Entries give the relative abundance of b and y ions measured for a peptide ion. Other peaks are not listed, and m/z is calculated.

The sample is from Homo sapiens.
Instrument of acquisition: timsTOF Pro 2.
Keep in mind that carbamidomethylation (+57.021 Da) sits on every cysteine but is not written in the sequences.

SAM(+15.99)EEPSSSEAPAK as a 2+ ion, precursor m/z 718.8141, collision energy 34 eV
315.203|1000 y3
386.240|816 y4
564.197|615 b5
873.431|580 y9
1122.426|663 b11

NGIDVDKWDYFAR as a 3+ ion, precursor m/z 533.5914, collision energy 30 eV
393.224|315 y3
493.248|1000 y7(2+)
522.243|486 b9(2+)
550.762|216 y8(2+)
556.288|419 y4
600.296|350 y9(2+)
657.809|419 y10(2+)
671.315|216 y5
714.351|345 y11(2+)
742.862|112 y12(2+)
857.394|250 y6
985.489|281 y7
1100.516|246 y8

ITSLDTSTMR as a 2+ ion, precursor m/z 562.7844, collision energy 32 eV
302.171|385 b3
407.207|261 y3
494.239|492 y4
530.282|90 b5
595.287|435 y5
710.314|1000 y6
823.398|288 y7
910.430|488 y8
1011.478|669 y9

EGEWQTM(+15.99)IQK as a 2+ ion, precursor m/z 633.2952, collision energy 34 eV
316.114|390 b3
388.255|129 y3
535.291|224 y4
630.252|227 b5
636.339|446 y5
764.397|1000 y6
878.335|248 b7
950.476|255 y7
1079.519|156 y8

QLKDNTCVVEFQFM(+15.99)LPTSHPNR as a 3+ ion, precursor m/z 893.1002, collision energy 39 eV
242.150|586 b2
386.215|527 y3
404.707|485 y7(2+)
461.249|589 y8(2+)
480.234|741 b8(2+)
523.274|207 y4
594.290|324 b10(2+)
599.315|181 b5
608.301|466 y10(2+)
610.306|437 y5
667.824|515 b11(2+)
711.353|327 y6
731.853|472 b12(2+)
745.864|385 y12(2+)
808.406|1000 y7
810.385|417 y13(2+)
878.905|615 b14(2+)
921.490|320 y8
935.447|430 b15(2+)
983.974|515 b16(2+)
989.469|569 y16(2+)
1039.993|664 y17(2+)
1058.530|207 b9
1068.526|330 y9
1078.014|596 b18(2+)
1097.014|382 y18(2+)
1146.543|417 b19(2+)
1187.573|227 b10
1215.594|243 y10
1218.575|314 y20(2+)

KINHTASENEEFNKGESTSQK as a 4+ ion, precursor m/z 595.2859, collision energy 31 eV
356.229|948 b3
362.203|634 y3
376.706|798 b7(2+)
441.227|854 b8(2+)
463.251|263 y4
493.288|291 b4
550.283|301 y5
563.280|1000 y10(2+)
627.802|779 y11(2+)
679.326|394 y6
692.323|850 y12(2+)
736.347|239 y7
749.344|761 y13(2+)
752.405|427 b7
892.900|582 y16(2+)
978.485|385 y9

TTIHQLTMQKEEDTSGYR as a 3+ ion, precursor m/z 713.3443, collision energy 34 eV
338.182|1000 y2
453.246|562 b4
581.304|296 b5
694.388|547 b6
779.364|488 y13(2+)
795.436|680 b7
827.353|241 y7
956.396|315 y8
1018.989|84 y17(2+)
1054.535|596 b9
1084.491|547 y9

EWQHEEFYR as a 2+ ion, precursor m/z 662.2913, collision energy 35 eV
444.188|646 b3
485.251|1000 y3
614.293|354 y4
743.336|632 y5
839.332|447 b6
880.395|488 y6
986.400|456 b7
1008.453|470 y7

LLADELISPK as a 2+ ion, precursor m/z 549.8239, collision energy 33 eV
227.175|219 b2
244.166|398 y2
331.198|287 y3
413.239|280 b4
444.282|402 y4
542.282|191 b5
557.366|273 y5
686.408|315 y6
801.435|503 y7
872.472|1000 y8
985.556|259 y9

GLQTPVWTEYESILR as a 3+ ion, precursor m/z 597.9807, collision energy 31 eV
288.203|277 y2
299.171|293 b3
400.219|494 b4
401.287|313 y3
488.319|428 y4
596.340|254 b6
598.801|416 y9(2+)
617.362|1000 y5
696.862|514 y11(2+)
747.385|402 y12(2+)
780.425|510 y6
782.420|328 b7
883.467|115 b8
909.468|229 y7
1010.515|246 y8
1012.510|293 b9
1295.663|248 y10

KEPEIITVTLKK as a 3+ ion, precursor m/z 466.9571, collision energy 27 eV
275.208|199 y2
294.708|384 y5(2+)
345.231|211 y6(2+)
355.198|77 b3
388.292|215 y3
401.773|180 y7(2+)
406.232|217 b7(2+)
484.240|173 b4
489.340|438 y4
522.837|207 y9(2+)
571.363|232 y10(2+)
588.408|211 y5
597.324|317 b5
689.456|1000 y6
710.408|217 b6
802.540|125 y7
811.456|186 b7

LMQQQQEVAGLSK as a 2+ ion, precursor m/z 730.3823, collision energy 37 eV
373.190|888 b3
404.250|1000 y4
475.287|542 y5
501.249|598 b4
574.356|218 y6
629.308|670 b5
703.398|737 y7
757.366|452 b6
831.457|648 y8
886.409|682 b7
959.516|503 y9
1087.574|604 y10
1113.536|480 b10
1215.633|363 y11